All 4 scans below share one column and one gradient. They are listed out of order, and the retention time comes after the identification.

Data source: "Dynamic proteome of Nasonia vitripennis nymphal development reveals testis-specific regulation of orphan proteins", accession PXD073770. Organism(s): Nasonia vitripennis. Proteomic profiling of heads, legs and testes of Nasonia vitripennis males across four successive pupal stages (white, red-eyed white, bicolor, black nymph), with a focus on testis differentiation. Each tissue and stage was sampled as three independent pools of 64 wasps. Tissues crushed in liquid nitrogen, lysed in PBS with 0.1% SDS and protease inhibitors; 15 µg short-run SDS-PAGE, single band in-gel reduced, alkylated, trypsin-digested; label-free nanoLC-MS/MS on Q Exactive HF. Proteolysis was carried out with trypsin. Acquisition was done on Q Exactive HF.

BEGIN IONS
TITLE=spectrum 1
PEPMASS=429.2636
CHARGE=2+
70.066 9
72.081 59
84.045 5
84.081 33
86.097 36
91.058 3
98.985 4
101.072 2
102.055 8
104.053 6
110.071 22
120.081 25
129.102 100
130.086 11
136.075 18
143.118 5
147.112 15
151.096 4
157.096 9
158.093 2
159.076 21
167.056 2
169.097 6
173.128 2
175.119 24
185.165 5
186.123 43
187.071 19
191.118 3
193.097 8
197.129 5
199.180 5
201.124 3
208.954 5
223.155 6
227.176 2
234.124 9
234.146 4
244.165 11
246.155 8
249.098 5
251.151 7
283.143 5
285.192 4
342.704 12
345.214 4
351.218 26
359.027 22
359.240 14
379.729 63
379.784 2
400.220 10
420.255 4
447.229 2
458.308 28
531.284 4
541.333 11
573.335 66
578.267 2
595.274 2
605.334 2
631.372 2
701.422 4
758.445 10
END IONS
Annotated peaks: 175.119 y1, 246.155 y2, 359.240 y3, 458.308 y4, 573.335 y5, 701.422 y6, 351.218 y6 2+, 758.445 y7, 379.729 y7 2+, 157.096 b2, 285.192 b3, 400.220 b4, 158.093 y1-NH3, 342.704 y6-NH3 2+, 129.102 a2, 420.255 parent-H2O 2+, 186.123 internal GK, 72.081 imm(V), 84.081 imm(K-NH3), 86.097 imm(L/I)
Proposed peptide: VGKDVLAR [very strong]
Elution time: 17.2 minutes

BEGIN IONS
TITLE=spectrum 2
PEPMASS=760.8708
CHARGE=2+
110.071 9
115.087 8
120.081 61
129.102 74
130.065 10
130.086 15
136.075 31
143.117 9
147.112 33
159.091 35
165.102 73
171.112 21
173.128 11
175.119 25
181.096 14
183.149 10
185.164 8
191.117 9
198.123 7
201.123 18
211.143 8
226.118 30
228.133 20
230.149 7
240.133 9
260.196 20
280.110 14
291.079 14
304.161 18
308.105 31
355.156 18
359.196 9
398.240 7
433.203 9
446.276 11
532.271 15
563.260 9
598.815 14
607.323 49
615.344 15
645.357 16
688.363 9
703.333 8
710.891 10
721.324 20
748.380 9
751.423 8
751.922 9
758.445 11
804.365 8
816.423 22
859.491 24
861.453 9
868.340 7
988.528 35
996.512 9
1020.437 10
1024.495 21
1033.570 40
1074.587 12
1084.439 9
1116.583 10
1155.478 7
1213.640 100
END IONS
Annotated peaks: 175.119 y1, 304.161 y2, 433.203 y3, 532.271 y4, 645.357 y5, 758.445 y6, 859.491 y7, 988.528 y8, 1116.583 y9, 1213.640 y10, 607.323 y10 2+, 308.105 b2, 598.815 y10-NH3 2+, 280.110 a2, 120.081 imm(F)
Proposed peptide: FC[+57.0215]PQETLIVEER [very strong]
Elution time: 60.2 minutes

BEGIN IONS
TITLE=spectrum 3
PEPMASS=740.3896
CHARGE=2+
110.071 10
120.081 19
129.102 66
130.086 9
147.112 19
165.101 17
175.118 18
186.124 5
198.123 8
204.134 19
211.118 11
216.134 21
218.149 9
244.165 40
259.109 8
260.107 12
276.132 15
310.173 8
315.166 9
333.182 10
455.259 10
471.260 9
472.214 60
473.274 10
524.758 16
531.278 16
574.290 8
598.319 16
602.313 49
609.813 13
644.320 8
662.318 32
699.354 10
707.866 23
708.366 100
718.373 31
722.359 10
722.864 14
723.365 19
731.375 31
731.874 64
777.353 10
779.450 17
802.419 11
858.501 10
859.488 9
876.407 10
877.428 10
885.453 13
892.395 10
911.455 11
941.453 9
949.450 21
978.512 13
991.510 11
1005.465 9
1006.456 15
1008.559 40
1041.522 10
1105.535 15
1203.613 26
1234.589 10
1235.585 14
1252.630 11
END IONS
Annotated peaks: 175.118 y1, 333.182 y3, 779.450 y7, 1008.559 y9, 1252.630 y11, 472.214 b4, 911.455 b8, 524.758 b9 2+, 574.290 b10 2+, 609.813 b11 2+, 1235.585 y11-NH3, 211.118 b2-NH3, 644.320 b12-H2O 2+, 731.375 parent-H2O 2+, 731.874 parent-NH3 2+, 110.071 imm(H)
Proposed peptide: AREDQTPLHVASR [very strong]
Probable second peptide in the scan: LSNRPAYM[+15.9949]PTEGK (2+, m/z 740.36): 147.112 y1, 204.134 y2, 315.166 b3, 531.278 y5, 802.419 b7, 949.450 b8
Elution time: 19.2 minutes

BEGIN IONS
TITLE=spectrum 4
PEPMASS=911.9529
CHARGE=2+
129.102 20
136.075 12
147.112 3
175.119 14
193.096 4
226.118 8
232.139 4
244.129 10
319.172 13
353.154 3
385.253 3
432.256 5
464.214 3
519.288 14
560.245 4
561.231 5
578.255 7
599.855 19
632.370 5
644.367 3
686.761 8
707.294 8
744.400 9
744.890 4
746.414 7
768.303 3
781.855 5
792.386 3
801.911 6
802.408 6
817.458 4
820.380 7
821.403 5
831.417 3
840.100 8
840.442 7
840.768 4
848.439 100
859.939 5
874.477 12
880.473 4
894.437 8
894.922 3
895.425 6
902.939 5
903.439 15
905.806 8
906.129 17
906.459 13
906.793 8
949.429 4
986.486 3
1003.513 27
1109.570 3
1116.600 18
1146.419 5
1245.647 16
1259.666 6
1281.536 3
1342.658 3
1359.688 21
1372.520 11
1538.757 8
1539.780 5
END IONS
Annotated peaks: 175.119 y1, 232.139 y2, 319.172 y3, 432.256 y4, 519.288 y5, 632.370 y6, 746.414 y7, 874.477 y8, 1003.513 y9, 1116.600 y10, 1245.647 y11, 1359.688 y12, 744.400 y13 2+, 801.911 y14 2+, 464.214 b4, 578.255 b5, 707.294 b6, 820.380 b7, 949.429 b8, 986.486 y9-NH3, 1342.658 y12-NH3, 560.245 b5-H2O, 561.231 b5-NH3, 193.096 a2, 792.386 a7, 902.939 parent-H2O 2+, 903.439 parent-NH3 2+, 244.129 internal DK, 136.075 imm(Y), 802.408 y14 2+ isotope
Proposed peptide: GYDKNEIEQNLSISGR [very strong]
Elution time: 46.6 minutes